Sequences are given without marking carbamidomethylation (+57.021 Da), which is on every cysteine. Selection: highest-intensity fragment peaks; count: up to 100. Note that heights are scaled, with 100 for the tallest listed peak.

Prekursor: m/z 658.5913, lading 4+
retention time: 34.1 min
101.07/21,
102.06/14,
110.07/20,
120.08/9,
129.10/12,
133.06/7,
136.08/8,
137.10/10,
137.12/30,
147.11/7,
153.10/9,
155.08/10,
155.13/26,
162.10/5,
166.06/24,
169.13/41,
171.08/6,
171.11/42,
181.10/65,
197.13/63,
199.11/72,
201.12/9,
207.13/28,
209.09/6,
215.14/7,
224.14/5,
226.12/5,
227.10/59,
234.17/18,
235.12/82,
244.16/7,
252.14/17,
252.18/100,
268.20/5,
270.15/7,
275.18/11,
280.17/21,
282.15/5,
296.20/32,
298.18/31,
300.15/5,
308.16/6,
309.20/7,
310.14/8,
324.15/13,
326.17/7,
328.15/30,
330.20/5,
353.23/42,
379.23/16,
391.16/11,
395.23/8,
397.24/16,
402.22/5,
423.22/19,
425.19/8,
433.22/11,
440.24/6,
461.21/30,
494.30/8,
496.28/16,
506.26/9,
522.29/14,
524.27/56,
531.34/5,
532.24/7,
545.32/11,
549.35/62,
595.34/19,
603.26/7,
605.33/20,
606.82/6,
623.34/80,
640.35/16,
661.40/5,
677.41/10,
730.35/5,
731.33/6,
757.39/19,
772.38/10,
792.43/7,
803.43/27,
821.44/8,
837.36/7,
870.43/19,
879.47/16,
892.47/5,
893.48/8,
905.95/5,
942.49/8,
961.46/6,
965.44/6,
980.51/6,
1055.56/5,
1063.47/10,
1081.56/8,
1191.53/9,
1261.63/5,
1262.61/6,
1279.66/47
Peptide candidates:
#1 TPEPVVPTAPEPHPTTSTDQPVTPK(+8.01) (secure)
Mods: a heavy SILAC label on K25
Molecular formula: C110[13C]6H183N27[15N]2O40
Precursor mass error: +1.6 ppm
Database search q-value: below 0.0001
Order not shown by the fragments: T1-P2, P4-V5, P7-T8, P10-E11, P12-H13, P14-T15, P21-V22
Assignments: 101.07 -> imm(Q), 102.06 -> imm(E), 110.07 -> imm(H), 137.12 -> y1-H2O, 155.13 -> y1, 169.13 -> internal PV-CO, 171.11 -> a2, 181.10 -> b2-H2O, 197.13 -> internal PV, 199.11 -> b2, 201.12 -> internal VT, 207.13 -> internal PH-CO, 209.09 -> internal PE-H2O, 226.12 -> internal QP, 227.10 -> internal PE, 234.17 -> y2-H2O, 235.12 -> internal PH, 252.18 -> y2, 270.15 -> internal PTA, 275.18 -> y5^2+, 280.17 -> internal VPT-H2O, 296.20 -> internal PVV, 298.18 -> internal VPT, 300.15 -> a3, 308.16 -> internal EPV-H2O, 310.14 -> b3-H2O, 324.15 -> internal PEP, 326.17 -> internal EPV, 328.15 -> b3, 330.20 -> y6-H2O^2+, 353.23 -> y3, 395.23 -> internal PVTP, 397.24 -> internal VVPT, 423.22 -> internal PEPV, 433.22 -> internal PHPT, 461.21 -> internal PEPH, 494.30 -> internal PVVPT, 506.26 -> b5-H2O, 522.29 -> internal PEPVV, 524.27 -> b5, 531.34 -> y5-H2O, 549.35 -> y5, 595.34 -> a6, 603.26 -> internal PTTSTD, 605.33 -> b6-H2O, 623.34 -> b6, 677.41 -> y6, 757.39 -> y14^2+, 792.43 -> y7, 803.43 -> b8-H2O, 821.44 -> b8, 870.43 -> y16^2+, 892.47 -> b9, 893.48 -> y8, 905.95 -> y17^2+, 980.51 -> y9, 1081.56 -> y10, 1279.66 -> y12

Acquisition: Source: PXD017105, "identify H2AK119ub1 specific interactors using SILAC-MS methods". Source organism: Homo sapiens. Sample details: strain: HEK293T; material: nuclear extract pull-down; extract: mononucleosome pull-down, in-gel digest; bait: H2AK119ub1 mononucleosome and unmodified H2A mononucleosome mixed. Proteins were proteolysed with trypsin. Spectra were acquired by HCD fragmentation; the instrument was Q Exactive.